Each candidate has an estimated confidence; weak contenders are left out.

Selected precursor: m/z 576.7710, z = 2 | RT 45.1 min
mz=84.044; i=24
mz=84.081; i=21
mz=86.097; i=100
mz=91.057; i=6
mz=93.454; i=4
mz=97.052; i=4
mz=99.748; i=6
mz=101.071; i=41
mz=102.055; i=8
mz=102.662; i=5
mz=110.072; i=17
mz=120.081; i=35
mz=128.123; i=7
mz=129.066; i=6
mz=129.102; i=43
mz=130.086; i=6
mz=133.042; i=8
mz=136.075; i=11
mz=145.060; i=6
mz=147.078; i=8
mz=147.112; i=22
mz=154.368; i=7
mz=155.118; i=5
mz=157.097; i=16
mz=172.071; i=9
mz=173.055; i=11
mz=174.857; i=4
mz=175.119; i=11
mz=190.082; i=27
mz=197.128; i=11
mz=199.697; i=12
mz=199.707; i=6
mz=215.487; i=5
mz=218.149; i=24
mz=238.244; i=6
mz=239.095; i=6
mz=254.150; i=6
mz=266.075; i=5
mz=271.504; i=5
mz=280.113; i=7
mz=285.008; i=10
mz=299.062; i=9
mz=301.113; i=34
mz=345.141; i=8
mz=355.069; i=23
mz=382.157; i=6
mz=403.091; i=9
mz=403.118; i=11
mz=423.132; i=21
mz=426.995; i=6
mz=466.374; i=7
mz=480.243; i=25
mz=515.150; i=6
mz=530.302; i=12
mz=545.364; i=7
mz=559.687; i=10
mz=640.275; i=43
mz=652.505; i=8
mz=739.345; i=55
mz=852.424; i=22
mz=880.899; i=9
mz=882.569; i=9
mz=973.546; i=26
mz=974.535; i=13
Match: DGQIVC(cam)FDAK
Confidence: very strong
Molecular formula: C49H77N13O17S | Theoretical neutral mass: 1151.5281 Da | Precursor mass error: -0.6 ppm | Bond coverage: 7 of 9 | Source protein: Succinate--CoA ligase [GDP-forming] subunit beta, mitochondrial (G4VBN6) | Observed mass: 1151.527 Da | Residues the ladder does not order: D1-G2, F7-D8
Ion assignments: 84.044 [immonium Q-NH3], 84.081 [immonium K-NH3], 86.097 [immonium L/I], 101.071 [immonium Q], 120.081 [immonium F], 129.102 [y1-H2O], 130.086 [y1-NH3], 133.042 [immonium C(cam)], 145.060 [a2], 147.112 [y1], 173.055 [b2], 218.149 [y2], 301.113 [b3], 423.132 [C(cam)FD internal], 480.243 [y4], 640.275 [y5], 739.345 [y6], 852.424 [y7]

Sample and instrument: Sample source (organism): Schistosoma mansoni. Sample details: material: esophageal fragment of adult worm; time: adult, 45 days after mouse infection. The sample was digested using trypsin. Mass spectrometer: Q Exactive HF.